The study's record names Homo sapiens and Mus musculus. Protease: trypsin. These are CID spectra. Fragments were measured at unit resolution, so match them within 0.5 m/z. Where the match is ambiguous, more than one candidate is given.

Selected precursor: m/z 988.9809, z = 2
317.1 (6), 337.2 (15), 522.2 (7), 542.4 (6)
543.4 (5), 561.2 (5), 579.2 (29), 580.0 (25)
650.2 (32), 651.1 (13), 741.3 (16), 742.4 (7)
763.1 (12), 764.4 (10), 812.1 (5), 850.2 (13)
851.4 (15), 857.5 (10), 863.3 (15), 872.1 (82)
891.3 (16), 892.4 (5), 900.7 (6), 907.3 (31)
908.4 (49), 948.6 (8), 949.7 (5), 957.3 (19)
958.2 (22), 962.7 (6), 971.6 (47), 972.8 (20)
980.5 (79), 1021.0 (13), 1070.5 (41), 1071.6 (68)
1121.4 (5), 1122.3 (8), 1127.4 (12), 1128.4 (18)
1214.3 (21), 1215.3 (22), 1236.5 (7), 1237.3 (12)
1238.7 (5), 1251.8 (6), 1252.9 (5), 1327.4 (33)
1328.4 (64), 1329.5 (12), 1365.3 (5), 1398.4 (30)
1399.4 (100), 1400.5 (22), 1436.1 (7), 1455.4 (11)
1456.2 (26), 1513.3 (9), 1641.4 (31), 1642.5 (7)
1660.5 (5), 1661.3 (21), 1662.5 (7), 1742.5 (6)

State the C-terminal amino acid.
It is cysteine (C).

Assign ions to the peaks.
b1 317.1; y3 337.2; y5 522.2; b3 542.4; y6-18 561.2; y6 579.2; y7 650.2; y7 13C 651.1; b5 741.3; b5 13C 742.4; y8 763.1; y9 850.2; y10 907.3; b7 957.3; b8 1070.5; y12 1121.4; b9 1127.4; b10 1214.3; y13 1236.5; b11 1327.4; b12 1398.4; y17 1660.5

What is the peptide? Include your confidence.
[TMT6plex]-SPQAQDTLGSLAGGQTGC[Carbamidomethyl] (0.99)

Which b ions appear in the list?
b1, b3, b5, b7, b8, b9, b10, b11 and b12.

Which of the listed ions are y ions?
y3, y5, y6, y7, y8, y9, y10, y12, y13 and y17.

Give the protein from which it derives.
Microtubule-associated protein 1A (Map1a, Q9QYR6, Mus musculus), residues 1062 to 1079.

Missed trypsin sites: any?
None present.